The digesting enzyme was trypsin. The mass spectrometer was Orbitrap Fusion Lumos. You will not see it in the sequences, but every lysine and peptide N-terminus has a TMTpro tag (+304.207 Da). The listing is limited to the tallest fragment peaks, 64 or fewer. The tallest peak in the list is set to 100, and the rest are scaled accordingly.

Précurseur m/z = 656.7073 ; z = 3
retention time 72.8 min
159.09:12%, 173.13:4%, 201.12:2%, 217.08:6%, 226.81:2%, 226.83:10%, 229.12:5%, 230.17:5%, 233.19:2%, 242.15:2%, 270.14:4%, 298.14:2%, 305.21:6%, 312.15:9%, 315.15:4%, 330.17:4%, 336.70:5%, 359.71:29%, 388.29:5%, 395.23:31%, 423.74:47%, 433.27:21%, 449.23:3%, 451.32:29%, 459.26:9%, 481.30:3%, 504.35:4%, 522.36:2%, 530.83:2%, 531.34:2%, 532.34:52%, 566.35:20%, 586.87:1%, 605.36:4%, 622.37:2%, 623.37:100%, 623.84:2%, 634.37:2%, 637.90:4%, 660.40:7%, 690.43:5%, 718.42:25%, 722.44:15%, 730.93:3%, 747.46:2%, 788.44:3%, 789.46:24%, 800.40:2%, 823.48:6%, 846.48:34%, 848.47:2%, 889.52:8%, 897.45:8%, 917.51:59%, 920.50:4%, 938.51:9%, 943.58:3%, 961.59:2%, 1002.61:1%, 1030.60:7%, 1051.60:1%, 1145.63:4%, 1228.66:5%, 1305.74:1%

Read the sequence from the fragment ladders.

Neutral mass 1967.100 Da (precursor m/z 656.7073, 3+).

y ladder, starting at 19.018 for water plus a proton, read from the C-terminus:
y1 451.32: +432.30 = K(+304.21)
y2 566.35: +115.03 = D
y3 623.37: +57.02 = G
y4 722.44: +99.07 = V
y5 823.48: +101.04 = T
y6 938.51: +115.03 = D
y7 1051.60: +113.09 = L/I
Step from the final y ion to the whole peptide (MH+): 916.51 = unidentified residues

The b ions, taken from the N-terminus, build up from a proton (1.007):
b1 433.27: +432.26 = Q with the terminal +304.21
b2 532.34: +99.07 = V
b3 718.42: +186.08 = W
b4 789.46: +71.04 = A
b5 846.48: +57.02 = G
b6 917.51: +71.03 = A
b7 1030.60: +113.09 = L/I
b8 1145.63: +115.03 = D

QVWAGAIDTVGDK matches; calculated mass 1967.097 Da. The steps do not tell L from I, so the letters chosen there are not shown by the ladders.

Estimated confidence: very high, 99%
Matched peaks: 159.09 (imm(W)) | 173.13 (internal TV-CO) | 201.12 (internal TV) | 217.08 (internal DT) | 229.12 (internal ID) | 242.15 (internal GAI) | 305.21 (intact tag) | 312.15 (internal IDT-H2O) | 315.15 (internal WAG) | 330.17 (internal IDT) | 433.27 (b1) | 451.32 (y1) | 504.35 (a2) | 532.34 (b2) | 566.35 (y2) | 605.36 (y3-H2O) | 623.37 (y3) | 690.43 (a3) | 718.42 (b3) | 722.44 (y4) | 789.46 (b4) | 823.48 (y5) | 846.48 (b5) | 889.52 (a6) | 917.51 (b6) | 920.50 (y6-H2O) | 938.51 (y6) | 1002.61 (a7) | 1030.60 (b7) | 1051.60 (y7) | 1145.63 (b8) | 1228.66 (b9-H2O)